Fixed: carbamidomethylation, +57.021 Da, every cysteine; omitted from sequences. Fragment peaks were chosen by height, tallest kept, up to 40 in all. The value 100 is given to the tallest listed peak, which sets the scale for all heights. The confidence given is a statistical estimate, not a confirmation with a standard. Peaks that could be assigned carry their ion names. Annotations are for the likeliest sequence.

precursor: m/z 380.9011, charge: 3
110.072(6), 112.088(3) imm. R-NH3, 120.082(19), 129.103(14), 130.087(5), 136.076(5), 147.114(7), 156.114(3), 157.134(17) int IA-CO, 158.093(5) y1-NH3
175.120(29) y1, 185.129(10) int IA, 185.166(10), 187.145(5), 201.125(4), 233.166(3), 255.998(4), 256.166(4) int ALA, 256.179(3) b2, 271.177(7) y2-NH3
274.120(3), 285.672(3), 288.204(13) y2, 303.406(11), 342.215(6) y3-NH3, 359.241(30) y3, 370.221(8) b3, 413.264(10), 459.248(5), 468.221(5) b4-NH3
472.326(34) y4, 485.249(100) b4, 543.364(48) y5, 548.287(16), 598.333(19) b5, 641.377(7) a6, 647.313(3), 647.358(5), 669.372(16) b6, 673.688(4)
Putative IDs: {"RVNDIALAIR": "99%"}
Mods: none
Molecular formula: C49H89N17O14
Calculated monoisotopic mass: 1139.6775 Da
Backbone bonds with an ion: 8 of 9
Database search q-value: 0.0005
Protein match: Cytochrome c oxidase subunit 5A, mitochondrial (COX5A, Q94514)
Residues: 86-95
Species: Drosophila melanogaster
Neutral mass: 1139.681 Da

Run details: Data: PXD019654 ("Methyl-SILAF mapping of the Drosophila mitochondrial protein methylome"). Taxonomy: Drosophila melanogaster. Enzymatic digestion was performed using trypsin. Fragmented using HCD.